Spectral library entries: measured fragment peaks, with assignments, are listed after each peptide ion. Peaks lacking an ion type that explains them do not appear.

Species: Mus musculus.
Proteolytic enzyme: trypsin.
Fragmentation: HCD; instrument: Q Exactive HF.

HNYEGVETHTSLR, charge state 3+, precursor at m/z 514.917
110.072 (100) imm H
136.076 (26) imm Y
158.093 (6) y1-NH3
175.119 (27) y1
201.123 (3) SL internal
235.083 (10) b2-NH3
239.114 (11) TH internal
250.119 (14) NY-CO internal
252.109 (21) b2
265.118 (6) YE-CO internal
271.176 (6) y2-NH3
278.114 (6) NY internal
288.203 (5) y2
293.113 (4) YE internal
298.169 (7) y5-H2O(2+)
307.175 (7) y5(2+)
350.133 (3) YEG internal
375.235 (11) y3
397.162 (7) b3-H2O
407.156 (3) NYE internal
413.215 (3) y7-H2O(2+)
415.173 (6) b3
458.273 (4) y4-H2O
476.283 (38) y4
544.216 (4) b4
595.331 (5) y5-H2O
601.237 (12) b5
613.342 (19) y5
672.311 (4) a6
696.380 (3) y6-H2O
700.306 (8) b6
714.391 (16) y6
825.421 (5) y7-H2O
829.348 (3) b7
843.433 (16) y7
999.523 (14) y9
1110.554 (3) y10-H2O
1128.566 (5) y10
Probability correct: 99%

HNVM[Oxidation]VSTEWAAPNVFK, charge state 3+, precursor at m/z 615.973
110.072 (41) imm H
120.081 (69) imm F
129.103 (47) y1-H2O
130.087 (15) y1-NH3
147.113 (18) y1
159.092 (100) imm W
252.109 (36) b2
283.140 (8) APN internal
294.182 (25) y2
311.172 (46) PNV internal
333.167 (18) b3-H2O
351.178 (25) b3
382.209 (11) APNV internal
393.250 (11) y3
498.214 (31) b4
569.287 (11) a5
597.280 (29) b5
604.347 (54) y5
675.384 (21) y6
746.421 (32) y7
767.351 (9) b7-H2O
896.393 (10) b8-H2O
914.404 (14) b8
932.497 (9) y8
Probability correct: 99%

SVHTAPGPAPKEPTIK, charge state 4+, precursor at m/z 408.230
110.072 (39) imm H
129.103 (100) y1-H2O
130.087 (43) y1-NH3
147.113 (57) y1
159.113 (9) a2
169.098 (10) b2-H2O
226.119 (7) APG internal
260.197 (10) y2
306.156 (10) b3-H2O
323.171 (8) APGP internal
324.167 (16) b3
355.198 (8) PKE internal
425.215 (11) b4
458.298 (26) y4
478.241 (19) b5-H2O
496.254 (7) b5
569.330 (9) y5-H2O
715.436 (8) y6
812.490 (20) y7
Probability correct: 99%